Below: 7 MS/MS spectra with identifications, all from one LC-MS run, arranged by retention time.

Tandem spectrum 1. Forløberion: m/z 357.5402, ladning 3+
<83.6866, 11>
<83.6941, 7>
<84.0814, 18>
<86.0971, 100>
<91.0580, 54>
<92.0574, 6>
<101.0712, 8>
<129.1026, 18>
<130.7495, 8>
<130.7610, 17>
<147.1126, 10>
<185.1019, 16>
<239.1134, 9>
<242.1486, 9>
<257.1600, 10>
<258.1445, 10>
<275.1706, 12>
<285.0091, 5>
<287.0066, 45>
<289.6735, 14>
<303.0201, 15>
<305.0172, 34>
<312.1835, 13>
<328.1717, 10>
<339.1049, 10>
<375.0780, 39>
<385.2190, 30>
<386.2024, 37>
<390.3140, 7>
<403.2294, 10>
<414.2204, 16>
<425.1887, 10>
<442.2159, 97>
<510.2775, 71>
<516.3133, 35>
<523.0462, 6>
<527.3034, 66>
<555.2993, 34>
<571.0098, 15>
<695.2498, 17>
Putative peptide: GRNNLIQQK
Chance of being right: 0.99
Assignments:
<83.6866, 11> = none
<83.6941, 7> = none
<84.0814, 18> = Imm-K-NH3
<86.0971, 100> = Imm-L/I
<91.0580, 54> = none
<92.0574, 6> = none
<101.0712, 8> = Imm-Q
<129.1026, 18> = y1-H2O
<130.7495, 8> = none
<130.7610, 17> = none
<147.1126, 10> = y1
<185.1019, 16> = none
<239.1134, 9> = none
<242.1486, 9> = none
<257.1600, 10> = y2-H2O
<258.1445, 10> = y2-NH3
<275.1706, 12> = y2
<285.0091, 5> = none
<287.0066, 45> = none
<289.6735, 14> = none
<303.0201, 15> = none
<305.0172, 34> = none
<312.1835, 13> = none
<328.1717, 10> = b3
<339.1049, 10> = none
<375.0780, 39> = none
<385.2190, 30> = y3-H2O
<386.2024, 37> = y3-NH3
<390.3140, 7> = none
<403.2294, 10> = y3
<414.2204, 16> = a4
<425.1887, 10> = b4-NH3
<442.2159, 97> = b4
<510.2775, 71> = none
<516.3133, 35> = y4
<523.0462, 6> = none
<527.3034, 66> = a5
<555.2993, 34> = b5
<571.0098, 15> = none
<695.2498, 17> = none

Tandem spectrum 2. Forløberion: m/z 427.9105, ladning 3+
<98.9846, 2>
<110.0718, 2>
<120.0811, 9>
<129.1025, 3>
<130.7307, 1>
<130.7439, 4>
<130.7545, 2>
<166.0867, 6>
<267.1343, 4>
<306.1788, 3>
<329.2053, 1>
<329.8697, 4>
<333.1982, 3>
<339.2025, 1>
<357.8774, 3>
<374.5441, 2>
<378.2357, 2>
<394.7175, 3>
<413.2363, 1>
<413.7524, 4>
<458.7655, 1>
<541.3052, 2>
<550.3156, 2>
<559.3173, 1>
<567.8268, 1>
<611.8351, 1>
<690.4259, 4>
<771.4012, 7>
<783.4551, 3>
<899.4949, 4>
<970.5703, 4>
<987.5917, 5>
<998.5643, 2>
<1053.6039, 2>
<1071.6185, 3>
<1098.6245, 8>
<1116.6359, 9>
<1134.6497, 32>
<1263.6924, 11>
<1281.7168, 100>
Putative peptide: RRFGRDKVTF
Chance of being right: 0.90
Assignments:
<98.9846, 2> = none
<110.0718, 2> = none
<120.0811, 9> = Imm-F
<129.1025, 3> = none
<130.7307, 1> = none
<130.7439, 4> = none
<130.7545, 2> = none
<166.0867, 6> = y1
<267.1343, 4> = y2
<306.1788, 3> = none
<329.2053, 1> = none
<329.8697, 4> = none
<333.1982, 3> = none
<339.2025, 1> = none
<357.8774, 3> = none
<374.5441, 2> = none
<378.2357, 2> = none
<394.7175, 3> = b6++
<413.2363, 1> = none
<413.7524, 4> = none
<458.7655, 1> = b7++
<541.3052, 2> = none
<550.3156, 2> = b9-NH3++
<559.3173, 1> = none
<567.8268, 1> = none
<611.8351, 1> = none
<690.4259, 4> = none
<771.4012, 7> = b6-NH3
<783.4551, 3> = none
<899.4949, 4> = b7-NH3
<970.5703, 4> = none
<987.5917, 5> = none
<998.5643, 2> = b8-NH3
<1053.6039, 2> = none
<1071.6185, 3> = none
<1098.6245, 8> = b9-H2O
<1116.6359, 9> = b9
<1134.6497, 32> = none
<1263.6924, 11> = none
<1281.7168, 100> = precursor

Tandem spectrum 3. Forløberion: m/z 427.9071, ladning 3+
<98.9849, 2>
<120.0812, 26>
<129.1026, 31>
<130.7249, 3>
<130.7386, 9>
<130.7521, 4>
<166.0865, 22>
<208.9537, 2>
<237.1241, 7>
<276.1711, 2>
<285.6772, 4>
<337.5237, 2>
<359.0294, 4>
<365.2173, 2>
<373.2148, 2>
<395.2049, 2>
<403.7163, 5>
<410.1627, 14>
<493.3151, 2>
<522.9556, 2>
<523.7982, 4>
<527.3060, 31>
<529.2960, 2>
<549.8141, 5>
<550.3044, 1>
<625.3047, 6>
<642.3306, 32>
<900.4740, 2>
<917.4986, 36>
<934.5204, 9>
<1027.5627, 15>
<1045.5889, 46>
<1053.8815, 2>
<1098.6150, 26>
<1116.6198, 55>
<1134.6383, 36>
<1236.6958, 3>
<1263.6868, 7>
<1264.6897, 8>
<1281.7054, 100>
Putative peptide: RRVDDFKKAF
Chance of being right: 0.99
Assignments:
<98.9849, 2> = none
<120.0812, 26> = Imm-F
<129.1026, 31> = none
<130.7249, 3> = none
<130.7386, 9> = none
<130.7521, 4> = none
<166.0865, 22> = y1
<208.9537, 2> = none
<237.1241, 7> = y2
<276.1711, 2> = FK internal
<285.6772, 4> = none
<337.5237, 2> = none
<359.0294, 4> = none
<365.2173, 2> = y3
<373.2148, 2> = none
<395.2049, 2> = b6++
<403.7163, 5> = none
<410.1627, 14> = none
<493.3151, 2> = y4
<522.9556, 2> = none
<523.7982, 4> = none
<527.3060, 31> = b4
<529.2960, 2> = none
<549.8141, 5> = b9-H2O++
<550.3044, 1> = b9-NH3++
<625.3047, 6> = b5-NH3
<642.3306, 32> = b5
<900.4740, 2> = b7-NH3
<917.4986, 36> = b7
<934.5204, 9> = none
<1027.5627, 15> = none
<1045.5889, 46> = b8
<1053.8815, 2> = none
<1098.6150, 26> = b9-H2O
<1116.6198, 55> = b9
<1134.6383, 36> = none
<1236.6958, 3> = none
<1263.6868, 7> = none
<1264.6897, 8> = none
<1281.7054, 100> = precursor

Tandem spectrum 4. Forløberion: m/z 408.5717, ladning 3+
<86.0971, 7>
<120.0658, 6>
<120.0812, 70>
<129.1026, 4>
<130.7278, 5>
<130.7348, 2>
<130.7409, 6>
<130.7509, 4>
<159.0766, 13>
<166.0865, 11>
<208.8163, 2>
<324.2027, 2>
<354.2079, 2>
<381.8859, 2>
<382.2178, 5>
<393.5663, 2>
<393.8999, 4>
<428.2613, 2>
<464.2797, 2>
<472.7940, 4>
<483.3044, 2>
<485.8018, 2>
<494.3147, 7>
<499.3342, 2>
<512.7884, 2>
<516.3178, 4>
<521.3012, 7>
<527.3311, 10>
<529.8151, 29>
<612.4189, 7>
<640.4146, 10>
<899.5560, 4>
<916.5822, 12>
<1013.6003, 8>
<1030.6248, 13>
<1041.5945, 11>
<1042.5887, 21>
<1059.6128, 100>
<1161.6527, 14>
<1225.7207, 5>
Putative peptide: KRKVREFNF
Chance of being right: 0.90
Assignments:
<86.0971, 7> = none
<120.0658, 6> = none
<120.0812, 70> = Imm-F
<129.1026, 4> = none
<130.7278, 5> = none
<130.7348, 2> = none
<130.7409, 6> = none
<130.7509, 4> = none
<159.0766, 13> = none
<166.0865, 11> = y1
<208.8163, 2> = none
<324.2027, 2> = none
<354.2079, 2> = none
<381.8859, 2> = none
<382.2178, 5> = none
<393.5663, 2> = none
<393.8999, 4> = none
<428.2613, 2> = none
<464.2797, 2> = b7-NH3++
<472.7940, 4> = b7++
<483.3044, 2> = none
<485.8018, 2> = none
<494.3147, 7> = none
<499.3342, 2> = none
<512.7884, 2> = none
<516.3178, 4> = none
<521.3012, 7> = b8-NH3++
<527.3311, 10> = none
<529.8151, 29> = b8++
<612.4189, 7> = none
<640.4146, 10> = none
<899.5560, 4> = none
<916.5822, 12> = none
<1013.6003, 8> = none
<1030.6248, 13> = none
<1041.5945, 11> = b8-NH3
<1042.5887, 21> = none
<1059.6128, 100> = none
<1161.6527, 14> = none
<1225.7207, 5> = none

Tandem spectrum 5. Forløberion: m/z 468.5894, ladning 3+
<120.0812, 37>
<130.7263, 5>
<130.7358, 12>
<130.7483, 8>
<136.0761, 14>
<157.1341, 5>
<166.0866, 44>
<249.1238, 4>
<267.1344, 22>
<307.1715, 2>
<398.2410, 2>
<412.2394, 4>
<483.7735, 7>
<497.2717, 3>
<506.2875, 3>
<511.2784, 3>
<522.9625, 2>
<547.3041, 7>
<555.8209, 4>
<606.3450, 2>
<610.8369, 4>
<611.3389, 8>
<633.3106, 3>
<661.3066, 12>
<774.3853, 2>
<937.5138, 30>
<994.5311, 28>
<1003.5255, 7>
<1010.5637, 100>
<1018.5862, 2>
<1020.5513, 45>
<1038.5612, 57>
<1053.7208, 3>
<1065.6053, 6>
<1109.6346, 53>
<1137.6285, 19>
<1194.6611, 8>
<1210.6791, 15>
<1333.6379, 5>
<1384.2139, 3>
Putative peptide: RRHYPLNTVTF
Chance of being right: 0.99
Assignments:
<120.0812, 37> = Imm-F
<130.7263, 5> = none
<130.7358, 12> = none
<130.7483, 8> = none
<136.0761, 14> = Imm-Y
<157.1341, 5> = none
<166.0866, 44> = y1
<249.1238, 4> = y2-H2O
<267.1344, 22> = y2
<307.1715, 2> = b4++
<398.2410, 2> = none
<412.2394, 4> = b6++
<483.7735, 7> = none
<497.2717, 3> = none
<506.2875, 3> = none
<511.2784, 3> = none
<522.9625, 2> = none
<547.3041, 7> = none
<555.8209, 4> = none
<606.3450, 2> = none
<610.8369, 4> = b10-H2O++
<611.3389, 8> = none
<633.3106, 3> = none
<661.3066, 12> = none
<774.3853, 2> = none
<937.5138, 30> = b7
<994.5311, 28> = none
<1003.5255, 7> = none
<1010.5637, 100> = a8
<1018.5862, 2> = none
<1020.5513, 45> = b8-H2O
<1038.5612, 57> = b8
<1053.7208, 3> = none
<1065.6053, 6> = none
<1109.6346, 53> = a9
<1137.6285, 19> = b9
<1194.6611, 8> = none
<1210.6791, 15> = none
<1333.6379, 5> = none
<1384.2139, 3> = none

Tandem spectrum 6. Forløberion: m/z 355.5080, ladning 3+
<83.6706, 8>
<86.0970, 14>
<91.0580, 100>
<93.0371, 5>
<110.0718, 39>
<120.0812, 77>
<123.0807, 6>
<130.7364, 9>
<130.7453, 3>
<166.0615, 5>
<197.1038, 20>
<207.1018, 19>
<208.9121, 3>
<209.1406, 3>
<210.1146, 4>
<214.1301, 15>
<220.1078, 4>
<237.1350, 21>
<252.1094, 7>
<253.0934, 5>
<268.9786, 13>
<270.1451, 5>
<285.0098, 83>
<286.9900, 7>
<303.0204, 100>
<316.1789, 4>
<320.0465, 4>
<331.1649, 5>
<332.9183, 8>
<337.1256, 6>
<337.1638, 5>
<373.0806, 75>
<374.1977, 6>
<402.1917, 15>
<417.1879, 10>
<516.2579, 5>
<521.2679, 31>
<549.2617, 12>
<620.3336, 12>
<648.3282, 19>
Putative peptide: GRMGFVHNF
Chance of being right: 0.99
Assignments:
<83.6706, 8> = none
<86.0970, 14> = none
<91.0580, 100> = none
<93.0371, 5> = none
<110.0718, 39> = Imm-H
<120.0812, 77> = Imm-F
<123.0807, 6> = none
<130.7364, 9> = none
<130.7453, 3> = none
<166.0615, 5> = none
<197.1038, 20> = b2-NH3
<207.1018, 19> = none
<208.9121, 3> = none
<209.1406, 3> = none
<210.1146, 4> = none
<214.1301, 15> = b2
<220.1078, 4> = none
<237.1350, 21> = none
<252.1094, 7> = none
<253.0934, 5> = none
<268.9786, 13> = none
<270.1451, 5> = none
<285.0098, 83> = none
<286.9900, 7> = none
<303.0204, 100> = none
<316.1789, 4> = none
<320.0465, 4> = none
<331.1649, 5> = none
<332.9183, 8> = none
<337.1256, 6> = none
<337.1638, 5> = none
<373.0806, 75> = none
<374.1977, 6> = a4
<402.1917, 15> = b4
<417.1879, 10> = y3
<516.2579, 5> = y4
<521.2679, 31> = a5
<549.2617, 12> = b5
<620.3336, 12> = a6
<648.3282, 19> = b6

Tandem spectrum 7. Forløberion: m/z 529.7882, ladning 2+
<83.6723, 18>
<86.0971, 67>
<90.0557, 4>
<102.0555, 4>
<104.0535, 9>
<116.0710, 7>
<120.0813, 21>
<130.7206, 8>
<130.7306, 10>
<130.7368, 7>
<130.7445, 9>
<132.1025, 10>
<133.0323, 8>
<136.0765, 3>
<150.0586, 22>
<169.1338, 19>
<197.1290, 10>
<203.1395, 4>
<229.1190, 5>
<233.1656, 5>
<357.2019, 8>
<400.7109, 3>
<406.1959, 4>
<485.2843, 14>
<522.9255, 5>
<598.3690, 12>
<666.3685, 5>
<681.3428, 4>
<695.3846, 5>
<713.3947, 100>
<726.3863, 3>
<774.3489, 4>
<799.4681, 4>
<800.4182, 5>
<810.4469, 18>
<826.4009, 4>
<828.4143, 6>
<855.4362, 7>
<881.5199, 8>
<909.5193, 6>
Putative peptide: SRLQIDPVM
Chance of being right: 0.99
Assignments:
<83.6723, 18> = none
<86.0971, 67> = Imm-L/I
<90.0557, 4> = none
<102.0555, 4> = none
<104.0535, 9> = Imm-M
<116.0710, 7> = none
<120.0813, 21> = none
<130.7206, 8> = none
<130.7306, 10> = none
<130.7368, 7> = none
<130.7445, 9> = none
<132.1025, 10> = none
<133.0323, 8> = none
<136.0765, 3> = none
<150.0586, 22> = y1
<169.1338, 19> = PV-CO internal
<197.1290, 10> = PV internal
<203.1395, 4> = none
<229.1190, 5> = ID internal
<233.1656, 5> = none
<357.2019, 8> = b6++
<400.7109, 3> = none
<406.1959, 4> = none
<485.2843, 14> = b4
<522.9255, 5> = none
<598.3690, 12> = b5
<666.3685, 5> = none
<681.3428, 4> = none
<695.3846, 5> = b6-H2O
<713.3947, 100> = b6
<726.3863, 3> = none
<774.3489, 4> = none
<799.4681, 4> = none
<800.4182, 5> = none
<810.4469, 18> = b7
<826.4009, 4> = none
<828.4143, 6> = none
<855.4362, 7> = none
<881.5199, 8> = a8
<909.5193, 6> = b8

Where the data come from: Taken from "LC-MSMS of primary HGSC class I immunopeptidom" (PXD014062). Organism: Homo sapiens. Sample conditions: material: ovarian tumor tissue; clinical group: high-grade serous ovarian carcinoma; extract: MHC class I immunoprecipitated peptides (W6/32). The peptides under study were measured in the absence of a protease digestion step. Mass spectrometer used: Q Exactive HF.